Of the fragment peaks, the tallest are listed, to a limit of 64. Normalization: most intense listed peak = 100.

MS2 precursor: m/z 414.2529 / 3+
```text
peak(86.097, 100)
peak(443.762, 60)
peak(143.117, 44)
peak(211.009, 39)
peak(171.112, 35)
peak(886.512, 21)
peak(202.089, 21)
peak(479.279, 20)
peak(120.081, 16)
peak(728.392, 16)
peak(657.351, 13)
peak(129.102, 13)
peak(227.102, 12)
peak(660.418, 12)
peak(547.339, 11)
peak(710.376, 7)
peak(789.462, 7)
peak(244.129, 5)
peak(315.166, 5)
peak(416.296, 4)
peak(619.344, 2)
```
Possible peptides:
* LGIAPELMLRK (high, 99%)
Mods: none | Elemental formula: C56H101N15O14S | Calculated monoisotopic mass: 1239.7373 Da | Mass error: -0.4 ppm | Bonds covered: 7 of 10 | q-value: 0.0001 | Order not shown by the fragments: L1-G2, L9-K11
Fragment annotation: 86.097 L/I immonium, 129.102 y1-H2O, 143.117 a2, 171.112 b2, 227.102 internal-PE, 416.296 y3, 443.762 y7 2+, 479.279 y8 2+, 547.339 y4, 660.418 y5, 789.462 y6, 886.512 y7

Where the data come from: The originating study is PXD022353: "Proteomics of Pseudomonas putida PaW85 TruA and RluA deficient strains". The sample comes from Pseudomonas putida KT2440. Proteolytic enzyme: trypsin. The instrument in this experiment was LTQ Orbitrap XL.